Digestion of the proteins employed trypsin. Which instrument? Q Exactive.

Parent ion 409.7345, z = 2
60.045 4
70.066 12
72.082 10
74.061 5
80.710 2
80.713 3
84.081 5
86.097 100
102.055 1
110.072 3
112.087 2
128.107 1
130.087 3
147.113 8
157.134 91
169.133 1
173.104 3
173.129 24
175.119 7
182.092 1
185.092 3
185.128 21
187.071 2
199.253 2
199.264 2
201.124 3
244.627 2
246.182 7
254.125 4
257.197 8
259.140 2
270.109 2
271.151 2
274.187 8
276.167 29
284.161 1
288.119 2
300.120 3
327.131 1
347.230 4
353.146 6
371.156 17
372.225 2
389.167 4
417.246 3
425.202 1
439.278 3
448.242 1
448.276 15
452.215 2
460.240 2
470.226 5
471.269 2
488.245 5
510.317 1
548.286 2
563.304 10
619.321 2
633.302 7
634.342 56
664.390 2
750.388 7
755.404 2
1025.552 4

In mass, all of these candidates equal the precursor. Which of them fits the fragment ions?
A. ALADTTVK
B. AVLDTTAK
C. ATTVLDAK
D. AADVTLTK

Best fit: A
Matched b and y ions: 7 for A, 1 for B, 1 for C and 1 for D.

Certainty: firm
Explained peaks:
72.082	imm. V
74.061	imm. T
84.081	imm. K-NH3
86.097	imm. L/I
130.087	y1-NH3
147.113	y1
157.134	a2
185.128	b2
187.071	internal-AD
246.182	y2
270.109	internal-ADT-H2O
288.119	internal-ADT
347.230	y3
389.167	internal-ADTT
448.276	y4
563.304	y5
634.342	y6
Likely also present: SINRPVAPDTR [z=3] - y1 175.119, b2 201.124, y2 276.167, b4 471.269, y4 488.245, y7 755.404, y9 1025.552